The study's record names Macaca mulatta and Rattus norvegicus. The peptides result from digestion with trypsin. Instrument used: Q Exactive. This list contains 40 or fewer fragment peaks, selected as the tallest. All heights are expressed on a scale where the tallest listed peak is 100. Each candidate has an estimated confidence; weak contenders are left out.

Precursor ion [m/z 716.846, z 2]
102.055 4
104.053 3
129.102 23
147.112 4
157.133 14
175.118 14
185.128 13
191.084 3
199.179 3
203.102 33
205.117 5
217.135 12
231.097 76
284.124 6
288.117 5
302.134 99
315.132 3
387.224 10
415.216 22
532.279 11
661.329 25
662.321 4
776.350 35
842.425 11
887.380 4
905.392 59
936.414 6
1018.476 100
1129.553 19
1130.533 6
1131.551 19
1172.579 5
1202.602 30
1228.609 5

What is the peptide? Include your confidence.
TEAILEDEQTQR [very high]

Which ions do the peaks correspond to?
[(102.055, "imm. E"), (157.133, "internal AI-CO"), (175.118, "y1"), (185.128, "internal AI"), (203.102, "a2"), (231.097, "b2"), (284.124, "b3-H2O"), (302.134, "b3"), (387.224, "a4"), (415.216, "b4"), (532.279, "y4"), (661.329, "y5"), (776.350, "y6"), (887.380, "y7-H2O"), (905.392, "y7"), (1018.476, "y8"), (1130.533, "b10"), (1131.551, "y9"), (1202.602, "y10")]

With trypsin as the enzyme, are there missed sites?
The peptide contains none.

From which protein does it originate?
Ribosome-binding protein 1 (RRBP1, F6TEB4, Macaca mulatta), residues 1291 to 1302.